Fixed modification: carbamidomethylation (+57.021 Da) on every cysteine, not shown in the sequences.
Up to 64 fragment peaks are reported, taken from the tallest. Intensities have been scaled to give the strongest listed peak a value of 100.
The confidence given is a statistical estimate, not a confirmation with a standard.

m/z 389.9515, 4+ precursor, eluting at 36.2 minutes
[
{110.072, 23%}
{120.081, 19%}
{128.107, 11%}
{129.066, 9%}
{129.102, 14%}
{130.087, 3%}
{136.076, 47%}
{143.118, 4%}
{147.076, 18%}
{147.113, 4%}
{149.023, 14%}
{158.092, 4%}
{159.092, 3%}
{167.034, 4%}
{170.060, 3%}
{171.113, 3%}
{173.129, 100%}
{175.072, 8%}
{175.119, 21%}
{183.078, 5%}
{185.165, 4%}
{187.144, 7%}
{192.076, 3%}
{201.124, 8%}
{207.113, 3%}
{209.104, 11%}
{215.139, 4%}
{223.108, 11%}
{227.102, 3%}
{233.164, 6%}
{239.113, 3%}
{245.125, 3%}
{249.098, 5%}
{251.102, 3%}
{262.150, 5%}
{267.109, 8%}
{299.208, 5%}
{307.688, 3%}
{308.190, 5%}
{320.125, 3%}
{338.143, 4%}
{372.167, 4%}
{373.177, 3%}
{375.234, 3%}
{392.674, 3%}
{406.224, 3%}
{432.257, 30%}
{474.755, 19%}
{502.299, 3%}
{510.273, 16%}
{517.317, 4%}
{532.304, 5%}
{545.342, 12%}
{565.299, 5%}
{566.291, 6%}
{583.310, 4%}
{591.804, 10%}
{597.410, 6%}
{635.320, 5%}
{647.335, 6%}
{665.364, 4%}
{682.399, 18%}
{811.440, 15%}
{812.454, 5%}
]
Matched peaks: 173.129 is a2, 136.076 is imm(Y), 432.257 is y4, 110.072 is imm(H), 175.119 is y1, 474.755 is y8^2, 147.076 is SS-CO internal, 682.399 is y6, 510.273 is y9^2, 811.440 is y7, 545.342 is y5, 223.108 is SY-CO internal, 209.104 is AH internal, 591.804 is y10^2, 201.124 is b2, 267.109 is HE internal, 175.072 is SS internal, 249.098 is HE-H2O internal, 635.320 is y11^2, 262.150 is y2, 158.092 is y1-NH3, 143.118 is LG-CO internal, 372.167 is YAH internal, 338.143 is AHE internal, 245.125 is y2-NH3, 239.113 is HE-CO internal, 375.234 is y3, 406.224 is y7^2, 251.102 is SY internal, 171.113 is LG internal
Likeliest peptide: SISSYAHEHLGLSR (almost certain)
Formula: C67H105N21O22
Calculated mass: 1555.7743 Da
Bond coverage: 12 of 13
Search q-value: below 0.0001
Protein's organism: Myxococcus xanthus
Residues whose order the peaks leave open: S1-I2

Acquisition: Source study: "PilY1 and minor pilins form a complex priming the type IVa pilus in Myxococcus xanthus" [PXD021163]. Derived from Myxococcus xanthus DK 1622. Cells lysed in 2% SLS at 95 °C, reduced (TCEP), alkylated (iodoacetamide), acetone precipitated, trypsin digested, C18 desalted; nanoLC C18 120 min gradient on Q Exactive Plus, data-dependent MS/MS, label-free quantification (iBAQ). Recorded for this sample: strain: DK1622 derivative. The peptides result from digestion with trypsin.